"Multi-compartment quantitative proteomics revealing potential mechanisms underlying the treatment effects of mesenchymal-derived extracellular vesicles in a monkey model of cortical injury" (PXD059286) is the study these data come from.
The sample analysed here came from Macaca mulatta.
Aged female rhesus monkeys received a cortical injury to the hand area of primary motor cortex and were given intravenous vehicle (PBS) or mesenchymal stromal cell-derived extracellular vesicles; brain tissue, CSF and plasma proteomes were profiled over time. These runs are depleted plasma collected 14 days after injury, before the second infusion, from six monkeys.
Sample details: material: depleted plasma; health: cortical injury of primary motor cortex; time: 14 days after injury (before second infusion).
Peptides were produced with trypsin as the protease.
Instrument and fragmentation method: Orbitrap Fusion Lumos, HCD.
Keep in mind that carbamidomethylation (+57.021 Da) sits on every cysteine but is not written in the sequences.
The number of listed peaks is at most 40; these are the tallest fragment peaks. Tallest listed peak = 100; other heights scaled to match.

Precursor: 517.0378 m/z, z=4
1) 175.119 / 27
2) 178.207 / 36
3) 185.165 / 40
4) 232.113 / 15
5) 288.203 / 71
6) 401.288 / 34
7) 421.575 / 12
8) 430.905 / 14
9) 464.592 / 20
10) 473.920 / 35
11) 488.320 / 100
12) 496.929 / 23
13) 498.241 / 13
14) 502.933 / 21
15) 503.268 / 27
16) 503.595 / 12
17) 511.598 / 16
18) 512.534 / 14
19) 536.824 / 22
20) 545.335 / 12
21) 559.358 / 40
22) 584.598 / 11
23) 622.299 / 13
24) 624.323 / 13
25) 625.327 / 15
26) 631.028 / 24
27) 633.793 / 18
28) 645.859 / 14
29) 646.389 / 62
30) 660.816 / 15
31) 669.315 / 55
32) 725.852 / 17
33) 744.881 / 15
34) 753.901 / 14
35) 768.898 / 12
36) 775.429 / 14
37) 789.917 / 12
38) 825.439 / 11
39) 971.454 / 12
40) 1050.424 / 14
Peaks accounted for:
m/z 175.12: y1
m/z 288.20: y2
m/z 401.29: y3
m/z 430.91: b10(3+)
m/z 473.92: b11(3+)
m/z 488.32: y4
m/z 502.93: b12(3+)
m/z 503.27: b12(3+) isotope
m/z 512.53: precursor-H2O(4+)
m/z 536.82: b9(2+)
m/z 559.36: y5
m/z 631.03: y15(3+)
m/z 645.86: b10(2+)
m/z 646.39: y6
m/z 753.90: b12(2+)
m/z 768.90: y12(2+)
m/z 775.43: y7
Leading candidate: SSKIIHRIHW[+31.9898]ESASLLR
How sure: 90%
Other possibilities: none in contention
Precursor error: -0.4 ppm; Order not fixed by the main ion series: K3-I5, H6-H9